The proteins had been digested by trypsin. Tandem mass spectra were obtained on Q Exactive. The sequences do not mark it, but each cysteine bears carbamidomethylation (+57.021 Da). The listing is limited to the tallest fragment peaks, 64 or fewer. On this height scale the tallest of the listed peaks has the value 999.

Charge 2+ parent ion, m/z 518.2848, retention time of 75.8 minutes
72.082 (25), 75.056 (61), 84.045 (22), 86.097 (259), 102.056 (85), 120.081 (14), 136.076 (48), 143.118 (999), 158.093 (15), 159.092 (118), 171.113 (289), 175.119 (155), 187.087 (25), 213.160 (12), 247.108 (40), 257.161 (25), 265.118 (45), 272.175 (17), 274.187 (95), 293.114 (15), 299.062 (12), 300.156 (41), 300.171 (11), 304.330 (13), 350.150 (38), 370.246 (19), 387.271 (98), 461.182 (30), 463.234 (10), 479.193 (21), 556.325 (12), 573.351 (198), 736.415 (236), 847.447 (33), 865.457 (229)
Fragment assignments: 143.118 [a2], 171.113 [b2], 86.097 [L/I immonium], 736.415 [y5], 865.457 [y6], 573.351 [y4], 175.119 [y1], 159.092 [W immonium], 387.271 [y3], 274.187 [y2], 102.056 [E immonium], 136.076 [Y immonium], 265.118 [int(EY-CO)], 300.156 [b3], 350.150 [int(YW)], 847.447 [y6-H2O], 461.182 [int(EYW-H2O)], 72.082 [V immonium], 257.161 [y2-NH3], 84.045 [E-H2O immonium], 479.193 [int(EYW)], 370.246 [y3-NH3], 272.175 [int(WI-CO)], 293.114 [int(EY)], 158.093 [y1-NH3], 213.160 [int(IV)], 556.325 [y4-NH3], 300.171 [int(WI)], 463.234 [int(YWI)]
Peptide candidates:
- GIEYWIVR	near certain
Elemental formula: C50H74N12O12
Theoretical neutral mass: 1034.5549 Da
Cleavages seen: 6 of 7
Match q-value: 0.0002
Residues whose order the peaks leave open: G1-I2